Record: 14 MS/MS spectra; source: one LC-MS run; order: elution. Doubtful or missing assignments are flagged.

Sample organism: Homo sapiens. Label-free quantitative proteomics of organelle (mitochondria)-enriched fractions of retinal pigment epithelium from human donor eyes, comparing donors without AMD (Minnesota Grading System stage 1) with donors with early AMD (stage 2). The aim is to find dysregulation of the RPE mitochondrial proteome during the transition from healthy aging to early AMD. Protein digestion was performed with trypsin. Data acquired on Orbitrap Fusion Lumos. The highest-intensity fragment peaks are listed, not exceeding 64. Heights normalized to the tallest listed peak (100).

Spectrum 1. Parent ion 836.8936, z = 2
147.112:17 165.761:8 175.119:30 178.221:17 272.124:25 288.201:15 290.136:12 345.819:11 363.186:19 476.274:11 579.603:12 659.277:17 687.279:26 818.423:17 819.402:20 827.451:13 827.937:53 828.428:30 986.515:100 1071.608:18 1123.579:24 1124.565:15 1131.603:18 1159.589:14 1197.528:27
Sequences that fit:
- STTMEHPS(fo)LGQLSEK, probability 35%
Matched peaks:
147.112 17 y1
165.761 8 none
175.119 30 none
178.221 17 none
272.124 25 b3-18
288.201 15 none
290.136 12 b3
345.819 11 none
363.186 19 y3
476.274 11 y4
579.603 12 none
659.277 17 none
687.279 26 b6
818.423 17 none
819.402 20 none
827.451 13 none
827.937 53 none
828.428 30 none
986.515 100 y9
1071.608 18 none
1123.579 24 y10
1124.565 15 none
1131.603 18 none
1159.589 14 none
1197.528 27 b11

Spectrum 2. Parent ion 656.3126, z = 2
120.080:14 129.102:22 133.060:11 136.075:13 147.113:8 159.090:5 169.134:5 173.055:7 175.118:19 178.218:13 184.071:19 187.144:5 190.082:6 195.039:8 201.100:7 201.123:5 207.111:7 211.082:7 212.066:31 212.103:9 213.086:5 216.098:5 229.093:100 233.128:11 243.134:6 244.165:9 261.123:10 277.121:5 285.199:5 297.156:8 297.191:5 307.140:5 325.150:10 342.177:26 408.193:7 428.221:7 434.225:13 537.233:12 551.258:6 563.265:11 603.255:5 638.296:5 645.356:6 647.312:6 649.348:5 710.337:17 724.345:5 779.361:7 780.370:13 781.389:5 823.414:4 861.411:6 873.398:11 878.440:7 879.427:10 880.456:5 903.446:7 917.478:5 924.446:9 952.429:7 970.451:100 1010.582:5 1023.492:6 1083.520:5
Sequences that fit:
- NNIPYFETS(fo)AK, probability 65%
- NNIPYFET(fo)SAK, probability 25%
Matched peaks for the first candidate:
120.080 14 immonium F
129.102 22 y1-18
133.060 11 none
136.075 13 immonium Y
147.113 8 y1
159.090 5 none
169.134 5 none
173.055 7 none
175.118 19 none
178.218 13 none
184.071 19 none
187.144 5 none
190.082 6 none
195.039 8 none
201.100 7 a2
201.123 5 y2-17
207.111 7 none
211.082 7 b2-18
212.066 31 b2-17
212.103 9 none
213.086 5 none
216.098 5 none
229.093 100 b2
233.128 11 int(PY-28)
243.134 6 none
244.165 9 none
261.123 10 int(PY)
277.121 5 none
285.199 5 none
297.156 8 none
297.191 5 none
307.140 5 none
325.150 10 b3-17
342.177 26 b3
408.193 7 int(PYF)
428.221 7 none
434.225 13 y4
537.233 12 int(PYFE)
551.258 6 none
563.265 11 y5
603.255 5 none
638.296 5 none
645.356 6 none
647.312 6 precursor-18^2
649.348 5 none
710.337 17 y6
724.345 5 none
779.361 7 none
780.370 13 none
781.389 5 none
823.414 4 none
861.411 6 none
873.398 11 y7
878.440 7 none
879.427 10 none
880.456 5 none
903.446 7 none
917.478 5 none
924.446 9 none
952.429 7 none
970.451 100 y8
1010.582 5 none
1023.492 6 none
1083.520 5 none

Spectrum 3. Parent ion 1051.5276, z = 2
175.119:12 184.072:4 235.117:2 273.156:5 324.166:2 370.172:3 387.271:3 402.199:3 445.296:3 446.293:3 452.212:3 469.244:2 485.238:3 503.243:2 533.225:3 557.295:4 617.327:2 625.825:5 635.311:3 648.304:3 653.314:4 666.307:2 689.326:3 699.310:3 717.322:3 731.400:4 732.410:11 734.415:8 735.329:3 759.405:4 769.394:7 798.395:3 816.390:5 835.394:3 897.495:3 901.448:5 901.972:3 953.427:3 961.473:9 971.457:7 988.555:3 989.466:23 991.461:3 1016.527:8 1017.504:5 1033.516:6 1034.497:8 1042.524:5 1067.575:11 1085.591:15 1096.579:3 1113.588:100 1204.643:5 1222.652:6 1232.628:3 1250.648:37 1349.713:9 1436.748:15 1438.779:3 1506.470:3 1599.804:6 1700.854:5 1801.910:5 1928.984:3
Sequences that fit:
- GSGVTTYSVHPGTVQS(fo)ELVR, probability 45%
- GSGVTTYSVHPGT(fo)VQSELVR, probability 40%
Matched peaks for the first candidate:
175.119 12 y1
184.072 4 b3-18
235.117 2 int(HP)
273.156 5 none
324.166 2 int(SVH)
370.172 3 none
387.271 3 y3
402.199 3 b5
445.296 3 none
446.293 3 none
452.212 3 none
469.244 2 none
485.238 3 b6-18
503.243 2 b6
533.225 3 none
557.295 4 y10^2
617.327 2 none
625.825 5 y11^2
635.311 3 none
648.304 3 b7-18
653.314 4 none
666.307 2 b7
689.326 3 none
699.310 3 none
717.322 3 none
731.400 4 none
732.410 11 none
734.415 8 none
735.329 3 b8-18
759.405 4 y6
769.394 7 none
798.395 3 none
816.390 5 none
835.394 3 none
897.495 3 none
901.448 5 y16^2
901.972 3 none
953.427 3 none
961.473 9 a10
971.457 7 b10-18
988.555 3 none
989.466 23 b10
991.461 3 none
1016.527 8 y9
1017.504 5 none
1033.516 6 none
1034.497 8 none
1042.524 5 precursor-18^2
1067.575 11 none
1085.591 15 none
1096.579 3 none
1113.588 100 y10
1204.643 5 none
1222.652 6 none
1232.628 3 y11-18
1250.648 37 y11
1349.713 9 y12
1436.748 15 y13
1438.779 3 none
1506.470 3 none
1599.804 6 y14
1700.854 5 y15
1801.910 5 y16
1928.984 3 none

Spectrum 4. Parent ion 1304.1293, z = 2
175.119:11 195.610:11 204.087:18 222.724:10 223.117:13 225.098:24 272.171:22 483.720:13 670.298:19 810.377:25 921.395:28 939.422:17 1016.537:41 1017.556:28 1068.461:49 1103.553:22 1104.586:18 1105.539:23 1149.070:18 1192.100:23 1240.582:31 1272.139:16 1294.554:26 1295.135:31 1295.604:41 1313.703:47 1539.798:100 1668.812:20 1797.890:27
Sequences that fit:
- SHSSPEGKEEPEPLSPELEYIPR, probability 90%
PTMs: none; Formula: C114H175N29O41
Matched peaks:
175.119 11 y1
195.610 11 none
204.087 18 none
222.724 10 none
223.117 13 none
225.098 24 b2
272.171 22 y2
483.720 13 none
670.298 19 none
810.377 25 b8
921.395 28 b9-18
939.422 17 b9
1016.537 41 y8
1017.556 28 none
1068.461 49 b10
1103.553 22 y9
1104.586 18 none
1105.539 23 none
1149.070 18 none
1192.100 23 y21^2
1240.582 31 none
1272.139 16 none
1294.554 26 b12
1295.135 31 precursor-18^2
1295.604 41 precursor-17^2
1313.703 47 y11
1539.798 100 y13
1668.812 20 none
1797.890 27 y15

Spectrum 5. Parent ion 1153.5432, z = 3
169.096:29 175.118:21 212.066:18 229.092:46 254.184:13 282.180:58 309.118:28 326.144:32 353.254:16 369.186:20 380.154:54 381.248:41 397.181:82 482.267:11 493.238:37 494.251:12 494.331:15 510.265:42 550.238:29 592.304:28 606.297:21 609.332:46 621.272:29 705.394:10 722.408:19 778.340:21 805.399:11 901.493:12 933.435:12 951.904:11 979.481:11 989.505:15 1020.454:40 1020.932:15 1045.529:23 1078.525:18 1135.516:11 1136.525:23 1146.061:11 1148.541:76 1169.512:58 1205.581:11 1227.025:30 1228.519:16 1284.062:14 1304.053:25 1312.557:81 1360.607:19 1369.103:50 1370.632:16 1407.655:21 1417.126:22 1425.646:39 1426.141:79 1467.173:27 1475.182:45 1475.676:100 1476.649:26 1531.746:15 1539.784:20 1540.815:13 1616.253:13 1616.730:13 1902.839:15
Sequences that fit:
- NNPAIVIIGNNGQIHYDHQN(-nh3)DGASQALASC(cam)QR, probability 65%
- NNPAIVIIGNNGQIHYDHQ(-nh3)NDGASQALASC(cam)QR, probability 5%
Matched peaks for the first candidate:
169.096 29 int(PA)
175.118 21 y1
212.066 18 b2-17
229.092 46 b2
254.184 13 none
282.180 58 int(PAI)
309.118 28 b3-17
326.144 32 b3
353.254 16 none
369.186 20 a4
380.154 54 b4-17
381.248 41 int(PAIV)
397.181 82 b4
482.267 11 a5
493.238 37 b5-17
494.251 12 none
494.331 15 int(PAIVI)
510.265 42 b5
550.238 29 y4
592.304 28 b6-17
606.297 21 none
609.332 46 b6
621.272 29 y5
705.394 10 b7-17
722.408 19 b7
778.340 21 none
805.399 11 y7
901.493 12 none
933.435 12 none
951.904 11 none
979.481 11 none
989.505 15 none
1020.454 40 none
1020.932 15 y18^2
1045.529 23 none
1078.525 18 none
1135.516 11 none
1136.525 23 none
1146.061 11 none
1148.541 76 y11
1169.512 58 none
1205.581 11 none
1227.025 30 y22^2
1228.519 16 none
1284.062 14 y23^2
1304.053 25 y24-17^2
1312.557 81 y24^2
1360.607 19 none
1369.103 50 y25^2
1370.632 16 none
1407.655 21 none
1417.126 22 y26-17^2
1425.646 39 y26^2
1426.141 79 y26^2 13C
1467.173 27 none
1475.182 45 y27^2
1475.676 100 y27^2 13C
1476.649 26 none
1531.746 15 none
1539.784 20 none
1540.815 13 none
1616.253 13 none
1616.730 13 none
1902.839 15 none

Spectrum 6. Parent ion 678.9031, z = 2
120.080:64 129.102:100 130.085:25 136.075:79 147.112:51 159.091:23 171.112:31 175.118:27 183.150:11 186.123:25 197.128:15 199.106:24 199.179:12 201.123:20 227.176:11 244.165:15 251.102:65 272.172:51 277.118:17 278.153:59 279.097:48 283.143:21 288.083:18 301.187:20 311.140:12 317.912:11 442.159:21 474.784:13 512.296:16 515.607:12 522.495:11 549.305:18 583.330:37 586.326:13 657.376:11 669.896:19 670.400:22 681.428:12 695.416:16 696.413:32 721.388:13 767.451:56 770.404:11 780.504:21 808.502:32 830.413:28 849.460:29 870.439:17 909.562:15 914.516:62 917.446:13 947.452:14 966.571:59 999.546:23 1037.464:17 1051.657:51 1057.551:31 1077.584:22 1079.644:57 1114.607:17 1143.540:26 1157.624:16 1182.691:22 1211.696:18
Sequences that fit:
- QLRPSLITGIMK, probability 99%
PTMs: none; Formula: C60H109N17O16S
Matched peaks:
120.080 64 none
129.102 100 y1-18
130.085 25 y1-17
136.075 79 none
147.112 51 y1
159.091 23 none
171.112 31 none
175.118 27 none
183.150 11 none
186.123 25 none
197.128 15 none
199.106 24 none
199.179 12 none
201.123 20 none
227.176 11 none
244.165 15 none
251.102 65 none
272.172 51 none
277.118 17 none
278.153 59 y2
279.097 48 none
283.143 21 none
288.083 18 none
301.187 20 none
311.140 12 none
317.912 11 none
442.159 21 none
474.784 13 b9-18^2
512.296 16 none
515.607 12 none
522.495 11 none
549.305 18 y5
583.330 37 none
586.326 13 none
657.376 11 none
669.896 19 precursor-18^2
670.400 22 precursor-18^2 13C
681.428 12 none
695.416 16 b6
696.413 32 none
721.388 13 none
767.451 56 none
770.404 11 none
780.504 21 a7
808.502 32 b7
830.413 28 none
849.460 29 none
870.439 17 none
909.562 15 none
914.516 62 none
917.446 13 none
947.452 14 none
966.571 59 b9
999.546 23 none
1037.464 17 none
1051.657 51 a10
1057.551 31 none
1077.584 22 none
1079.644 57 b10
1114.607 17 none
1143.540 26 none
1157.624 16 none
1182.691 22 none
1211.696 18 none

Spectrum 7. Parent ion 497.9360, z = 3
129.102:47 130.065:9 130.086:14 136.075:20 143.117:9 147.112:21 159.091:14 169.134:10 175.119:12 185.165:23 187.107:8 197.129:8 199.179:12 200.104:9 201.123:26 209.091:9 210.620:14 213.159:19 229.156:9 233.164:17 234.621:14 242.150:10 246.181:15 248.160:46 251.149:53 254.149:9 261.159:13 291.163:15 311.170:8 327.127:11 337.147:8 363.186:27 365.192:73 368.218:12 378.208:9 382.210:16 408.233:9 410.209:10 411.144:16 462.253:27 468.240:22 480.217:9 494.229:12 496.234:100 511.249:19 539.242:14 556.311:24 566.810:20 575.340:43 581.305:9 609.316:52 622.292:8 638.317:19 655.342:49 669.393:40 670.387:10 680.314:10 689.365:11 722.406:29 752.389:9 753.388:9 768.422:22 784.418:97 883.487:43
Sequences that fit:
- LHNMIVDLD(-h2o)NVVK, probability 85%
PTMs: dehydration on D9; Formula: C66H110N18O19S
Matched peaks:
129.102 47 y1-18
130.065 9 none
130.086 14 y1-17
136.075 20 none
143.117 9 none
147.112 21 y1
159.091 14 none
169.134 10 none
175.119 12 none
185.165 23 none
187.107 8 none
197.129 8 none
199.179 12 none
200.104 9 none
201.123 26 none
209.091 9 none
210.620 14 none
213.159 19 none
229.156 9 y2-17
233.164 17 none
234.621 14 none
242.150 10 none
246.181 15 y2
248.160 46 none
251.149 53 b2
254.149 9 none
261.159 13 none
291.163 15 none
311.170 8 none
327.127 11 none
337.147 8 none
363.186 27 none
365.192 73 b3
368.218 12 none
378.208 9 none
382.210 16 none
408.233 9 none
410.209 10 none
411.144 16 none
462.253 27 none
468.240 22 a4
480.217 9 none
494.229 12 none
496.234 100 b4
511.249 19 none
539.242 14 none
556.311 24 y5
566.810 20 none
575.340 43 none
581.305 9 none
609.316 52 b5
622.292 8 none
638.317 19 none
655.342 49 none
669.393 40 y6
670.387 10 none
680.314 10 none
689.365 11 none
722.406 29 none
752.389 9 none
753.388 9 none
768.422 22 none
784.418 97 y7
883.487 43 y8

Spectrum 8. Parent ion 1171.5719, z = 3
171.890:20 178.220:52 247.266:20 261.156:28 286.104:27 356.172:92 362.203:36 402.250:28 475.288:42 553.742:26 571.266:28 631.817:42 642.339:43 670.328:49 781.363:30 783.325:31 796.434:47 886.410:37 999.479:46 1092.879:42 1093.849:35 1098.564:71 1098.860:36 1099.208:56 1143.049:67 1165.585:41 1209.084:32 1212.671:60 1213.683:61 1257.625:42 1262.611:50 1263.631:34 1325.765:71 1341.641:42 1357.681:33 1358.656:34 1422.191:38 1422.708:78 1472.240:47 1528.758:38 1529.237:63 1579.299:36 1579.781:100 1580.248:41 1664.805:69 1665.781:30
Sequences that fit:
- FAHTNVESLVNEYDDN(-nh3)GEGIILFRPSHLTNK, probability 60%
- FAHTNVESLVN(-nh3)EYDDNGEGIILFRPSHLTNK, probability 5%
Matched peaks for the first candidate:
171.890 20 none
178.220 52 none
247.266 20 none
261.156 28 y2
286.104 27 none
356.172 92 b3
362.203 36 y3
402.250 28 none
475.288 42 y4
553.742 26 none
571.266 28 b5
631.817 42 none
642.339 43 a6
670.328 49 b6
781.363 30 b7-18
783.325 31 none
796.434 47 y7
886.410 37 b8
999.479 46 b9
1092.879 42 none
1093.849 35 none
1098.564 71 b10
1098.860 36 none
1099.208 56 none
1143.049 67 none
1165.585 41 precursor-18^3
1209.084 32 none
1212.671 60 y10
1213.683 61 y10 13C
1257.625 42 y22^2
1262.611 50 none
1263.631 34 none
1325.765 71 y11
1341.641 42 b12
1357.681 33 y24^2
1358.656 34 none
1422.191 38 y25^2
1422.708 78 none
1472.240 47 none
1528.758 38 y27^2
1529.237 63 none
1579.299 36 y28^2
1579.781 100 none
1580.248 41 none
1664.805 69 none
1665.781 30 none

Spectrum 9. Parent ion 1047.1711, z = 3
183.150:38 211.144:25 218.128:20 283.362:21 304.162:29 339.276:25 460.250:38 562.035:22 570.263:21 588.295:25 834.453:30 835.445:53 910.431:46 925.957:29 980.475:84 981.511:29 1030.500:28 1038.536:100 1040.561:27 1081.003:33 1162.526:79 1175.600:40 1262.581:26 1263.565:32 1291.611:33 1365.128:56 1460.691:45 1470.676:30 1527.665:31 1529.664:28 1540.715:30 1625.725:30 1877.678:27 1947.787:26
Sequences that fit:
- ISPLFGHLDMHSGAQSGPMHGFGFGLPTSR isolated at M+1, probability 60%
Matched peaks:
183.150 38 none
211.144 25 none
218.128 20 none
283.362 21 none
304.162 29 none
339.276 25 none
460.250 38 y4
562.035 22 none
570.263 21 none
588.295 25 y11^2
834.453 30 y8
835.445 53 none
910.431 46 none
925.957 29 none
980.475 84 none
981.511 29 y9
1030.500 28 none
1038.536 100 y10
1040.561 27 none
1081.003 33 none
1162.526 79 none
1175.600 40 y11
1262.581 26 y24^2
1263.565 32 none
1291.611 33 none
1365.128 56 none
1460.691 45 y14
1470.676 30 none
1527.665 31 none
1529.664 28 none
1540.715 30 none
1625.725 30 none
1877.678 27 none
1947.787 26 none

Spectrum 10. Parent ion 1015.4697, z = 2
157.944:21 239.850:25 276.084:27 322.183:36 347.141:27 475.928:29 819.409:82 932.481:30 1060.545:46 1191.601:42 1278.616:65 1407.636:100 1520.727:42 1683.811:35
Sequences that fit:
- MSQYLESMQIGD(-h2o)TIEFR, probability 60%
- MSQYLESMQIGDT(-h2o)IEFR, probability 20%
- MSQYLESMQIGDTIE(-h2o)FR, probability 5%
Matched peaks for the first candidate:
157.944 21 none
239.850 25 none
276.084 27 none
322.183 36 y2
347.141 27 b3
475.928 29 none
819.409 82 y7
932.481 30 y8
1060.545 46 y9
1191.601 42 y10
1278.616 65 y11
1407.636 100 y12
1520.727 42 y13
1683.811 35 y14

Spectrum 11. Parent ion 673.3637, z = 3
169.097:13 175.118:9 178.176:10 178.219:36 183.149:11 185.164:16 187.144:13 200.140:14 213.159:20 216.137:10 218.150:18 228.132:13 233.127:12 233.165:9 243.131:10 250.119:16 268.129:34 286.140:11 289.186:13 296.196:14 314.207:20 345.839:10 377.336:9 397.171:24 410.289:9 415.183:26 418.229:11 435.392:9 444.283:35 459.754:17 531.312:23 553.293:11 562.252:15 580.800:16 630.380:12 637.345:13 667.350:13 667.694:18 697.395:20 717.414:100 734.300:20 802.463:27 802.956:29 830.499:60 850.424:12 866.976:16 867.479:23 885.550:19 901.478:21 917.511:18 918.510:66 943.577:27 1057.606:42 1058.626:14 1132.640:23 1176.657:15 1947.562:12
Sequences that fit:
- (fo)-EKEFGDKVNLLSVLEAAK, probability 85%
PTMs: formylation on the N-terminus; Formula: C90H148N22O30
Matched peaks:
169.097 13 none
175.118 9 none
178.176 10 none
178.219 36 none
183.149 11 none
185.164 16 int(VL-28)
187.144 13 none
200.140 14 y2-18
213.159 20 int(VL)
216.137 10 none
218.150 18 y2
228.132 13 int(NL)
233.127 12 none
233.165 9 none
243.131 10 none
250.119 16 none
268.129 34 b2-18
286.140 11 b2
289.186 13 y3
296.196 14 int(LLS-18)
314.207 20 int(LLS)
345.839 10 none
377.336 9 none
397.171 24 b3-18
410.289 9 none
415.183 26 b3
418.229 11 y4
435.392 9 none
444.283 35 none
459.754 17 none
531.312 23 y5
553.293 11 none
562.252 15 b4
580.800 16 none
630.380 12 y6
637.345 13 none
667.350 13 none
667.694 18 precursor-17^3
697.395 20 none
717.414 100 y7
734.300 20 b6
802.463 27 y15^2
802.956 29 none
830.499 60 y8
850.424 12 none
866.976 16 y16^2
867.479 23 y16^2 13C
885.550 19 none
901.478 21 none
917.511 18 none
918.510 66 none
943.577 27 y9
1057.606 42 none
1058.626 14 none
1132.640 23 none
1176.657 15 none
1947.562 12 none

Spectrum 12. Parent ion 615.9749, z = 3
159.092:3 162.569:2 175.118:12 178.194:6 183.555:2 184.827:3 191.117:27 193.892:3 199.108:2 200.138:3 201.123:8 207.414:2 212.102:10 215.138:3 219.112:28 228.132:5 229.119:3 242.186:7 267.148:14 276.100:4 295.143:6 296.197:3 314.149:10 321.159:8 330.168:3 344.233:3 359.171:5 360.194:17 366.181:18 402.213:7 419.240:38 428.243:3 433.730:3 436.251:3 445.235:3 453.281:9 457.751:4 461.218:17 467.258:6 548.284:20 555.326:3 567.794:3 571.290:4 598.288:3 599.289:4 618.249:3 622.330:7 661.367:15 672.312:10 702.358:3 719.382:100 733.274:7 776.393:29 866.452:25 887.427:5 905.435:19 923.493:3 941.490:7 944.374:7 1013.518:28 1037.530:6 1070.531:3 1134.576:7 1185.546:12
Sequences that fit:
- KIPNPD(-h2o)FFEDLEPFR, probability 85%
PTMs: dehydration on D6; Formula: C88H124N20O24
Matched peaks:
159.092 3 none
162.569 2 none
175.118 12 y1
178.194 6 none
183.555 2 none
184.827 3 none
191.117 27 none
193.892 3 none
199.108 2 none
200.138 3 none
201.123 8 none
207.414 2 none
212.102 10 none
215.138 3 none
219.112 28 none
228.132 5 none
229.119 3 none
242.186 7 b2
267.148 14 none
276.100 4 none
295.143 6 none
296.197 3 none
314.149 10 none
321.159 8 none
330.168 3 none
344.233 3 none
359.171 5 none
360.194 17 none
366.181 18 none
402.213 7 y3-17
419.240 38 y3
428.243 3 none
433.730 3 none
436.251 3 b4-17
445.235 3 none
453.281 9 b4
457.751 4 none
461.218 17 none
467.258 6 none
548.284 20 y4
555.326 3 none
567.794 3 none
571.290 4 none
598.288 3 none
599.289 4 none
618.249 3 none
622.330 7 none
661.367 15 y5
672.312 10 none
702.358 3 none
719.382 100 none
733.274 7 none
776.393 29 y6
866.452 25 none
887.427 5 y7-18
905.435 19 y7
923.493 3 none
941.490 7 b8
944.374 7 none
1013.518 28 none
1037.530 6 none
1070.531 3 b9
1134.576 7 none
1185.546 12 b10

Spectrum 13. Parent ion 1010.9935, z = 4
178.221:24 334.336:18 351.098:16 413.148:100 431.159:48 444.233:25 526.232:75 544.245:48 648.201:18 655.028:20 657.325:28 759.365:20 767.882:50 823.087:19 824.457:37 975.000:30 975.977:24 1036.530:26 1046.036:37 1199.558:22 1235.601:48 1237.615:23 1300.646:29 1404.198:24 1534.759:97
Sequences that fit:
- C(pyrocam)SVTIISDKFTPDTTSDVAAGMLIPHTYPDTPIHTQK, probability 35%
Matched peaks:
178.221 24 none
334.336 18 none
351.098 16 none
413.148 100 b4-18
431.159 48 b4
444.233 25 none
526.232 75 b5-18
544.245 48 b5
648.201 18 none
655.028 20 none
657.325 28 b6
759.365 20 y13-17^2
767.882 50 y13^2
823.087 19 none
824.457 37 y7
975.000 30 y17^2
975.977 24 none
1036.530 26 y9
1046.036 37 y19^2
1199.558 22 none
1235.601 48 b11
1237.615 23 none
1300.646 29 y11
1404.198 24 none
1534.759 97 y13

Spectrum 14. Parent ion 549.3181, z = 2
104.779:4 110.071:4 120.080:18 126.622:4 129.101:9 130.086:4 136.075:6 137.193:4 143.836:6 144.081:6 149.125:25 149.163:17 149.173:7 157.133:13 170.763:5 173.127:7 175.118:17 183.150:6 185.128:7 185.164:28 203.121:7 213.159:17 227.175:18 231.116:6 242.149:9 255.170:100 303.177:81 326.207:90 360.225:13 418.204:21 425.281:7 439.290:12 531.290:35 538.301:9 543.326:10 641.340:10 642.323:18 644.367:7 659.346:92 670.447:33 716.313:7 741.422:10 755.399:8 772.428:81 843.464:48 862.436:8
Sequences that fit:
- (fo)-LLALQLDQR, probability 90%
PTMs: formylation on the N-terminus; Formula: C48H84N14O15
Matched peaks:
104.779 4 none
110.071 4 none
120.080 18 none
126.622 4 none
129.101 9 none
130.086 4 none
136.075 6 none
137.193 4 none
143.836 6 none
144.081 6 none
149.125 25 none
149.163 17 none
149.173 7 none
157.133 13 int(LA-28)
170.763 5 none
173.127 7 none
175.118 17 y1
183.150 6 none
185.128 7 int(LA)
185.164 28 none
203.121 7 none
213.159 17 none
227.175 18 a2
231.116 6 none
242.149 9 int(LQ)
255.170 100 b2
303.177 81 y2
326.207 90 b3
360.225 13 none
418.204 21 y3
425.281 7 none
439.290 12 b4
531.290 35 y4
538.301 9 none
543.326 10 none
641.340 10 y5-18
642.323 18 y5-17
644.367 7 none
659.346 92 y5
670.447 33 none
716.313 7 none
741.422 10 none
755.399 8 y6-17
772.428 81 y6
843.464 48 y7
862.436 8 none